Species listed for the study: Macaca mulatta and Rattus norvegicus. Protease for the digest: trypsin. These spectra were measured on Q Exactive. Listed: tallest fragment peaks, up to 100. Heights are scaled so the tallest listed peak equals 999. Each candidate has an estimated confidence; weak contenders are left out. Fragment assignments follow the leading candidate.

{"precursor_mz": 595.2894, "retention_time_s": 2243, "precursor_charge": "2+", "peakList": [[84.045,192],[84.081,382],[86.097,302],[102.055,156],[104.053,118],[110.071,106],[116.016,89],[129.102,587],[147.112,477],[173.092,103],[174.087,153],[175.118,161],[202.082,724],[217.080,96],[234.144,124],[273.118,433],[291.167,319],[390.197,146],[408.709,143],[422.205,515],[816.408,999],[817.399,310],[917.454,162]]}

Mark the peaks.
147.112 [y1], 390.197 [y3], 816.408 [y7], 408.709 [y7(2+)], 917.454 [y8], 202.082 [b2], 273.118 [b3], 129.102 [y1-18], 174.087 [a2], 173.092 [int(AT)], 217.080 [int(SE)], 84.045 [Imm-E-18], 84.081 [Imm-K-17], 86.097 [Imm-L/I], 102.055 [Imm-E]

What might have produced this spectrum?
NSATPSELNEK
Certainty: very high
Next best: none

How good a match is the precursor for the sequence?
The theoretical m/z is 595.2884, which gives an error of +1.7 ppm.

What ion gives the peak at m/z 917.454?
It is y8 at m/z 917.454: the last 8 residues (TPSELNEK), charge 1+.